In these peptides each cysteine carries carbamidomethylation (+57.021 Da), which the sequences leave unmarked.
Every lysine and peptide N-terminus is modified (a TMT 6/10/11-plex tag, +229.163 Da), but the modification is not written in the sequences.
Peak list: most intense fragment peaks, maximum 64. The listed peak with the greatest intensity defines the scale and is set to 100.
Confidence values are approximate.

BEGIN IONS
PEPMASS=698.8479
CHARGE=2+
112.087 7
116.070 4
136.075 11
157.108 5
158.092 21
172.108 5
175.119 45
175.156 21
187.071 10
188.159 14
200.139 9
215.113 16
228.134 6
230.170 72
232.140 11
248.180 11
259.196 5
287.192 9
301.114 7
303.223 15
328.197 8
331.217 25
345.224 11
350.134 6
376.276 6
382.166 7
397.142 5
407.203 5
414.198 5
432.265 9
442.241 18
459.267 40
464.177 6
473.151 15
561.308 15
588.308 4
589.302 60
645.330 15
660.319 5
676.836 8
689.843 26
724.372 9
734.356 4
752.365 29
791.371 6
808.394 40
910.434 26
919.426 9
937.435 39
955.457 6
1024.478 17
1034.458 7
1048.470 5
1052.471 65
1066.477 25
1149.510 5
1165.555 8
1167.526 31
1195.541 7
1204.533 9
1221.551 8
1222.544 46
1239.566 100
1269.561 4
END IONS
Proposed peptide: TEEYGENLGR (0.99)
Chemical formula: C56[13C]4H94N15[15N]O22; Monoisotopic mass: 1395.6833 Da; Backbone bonds with an ion: 9 of 9; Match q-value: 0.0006; Protein match: Nesprin-2 (Syne2, Q6ZWQ0); Organism: Mus musculus; Precursor neutral mass: 1395.681 Da; Order not fixed by the main ion series: none
Peak assignments: y1 = 175.119, y2 = 232.140, y3 = 345.224, y4 = 459.267, y5 = 588.308, y6 = 645.330, y7 = 808.394, y8 = 937.435, y9 = 1066.477, b1 = 331.217, b3 = 589.302, b4 = 752.365, b7 = 1052.471, b8 = 1165.555, y1-H2O = 157.108, y1-NH3 = 158.092, y2-NH3 = 215.113, y3-NH3 = 328.197, y4-NH3 = 442.241, y8-H2O = 919.426, y9-H2O = 1048.470, b4-H2O = 734.356, b5-H2O = 791.371, b7-H2O = 1034.458, a1 = 303.223, a2 = 432.265, a3 = 561.308, a4 = 724.372, a7 = 1024.478, precursor-H2O^2 = 689.843, internal-GE = 187.071, internal-NL-CO = 200.139, internal-NL = 228.134, internal-GEN = 301.114, internal-EYG = 350.134, internal-GENL = 414.198, internal-YGEN = 464.177, imm(R-NH3) = 112.087, imm(Y) = 136.075, cleaved tag = 230.170

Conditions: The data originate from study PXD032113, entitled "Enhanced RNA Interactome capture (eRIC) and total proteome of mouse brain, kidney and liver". The biological source of the sample is Mus musculus. Organ cryosections UV-crosslinked (254 nm) or not, lysed, poly(A) RNPs captured on LNA2.T beads and RNase-eluted; SP3 digestion, TMT10plex labelling, high-pH fractionation; nano-LC C18 on Orbitrap Fusion Lumos, positive DDA. Sample details: strain: C57BL/6J; genotype: wild type. Proteolysis was carried out with trypsin. Instrument used: Orbitrap Fusion Lumos.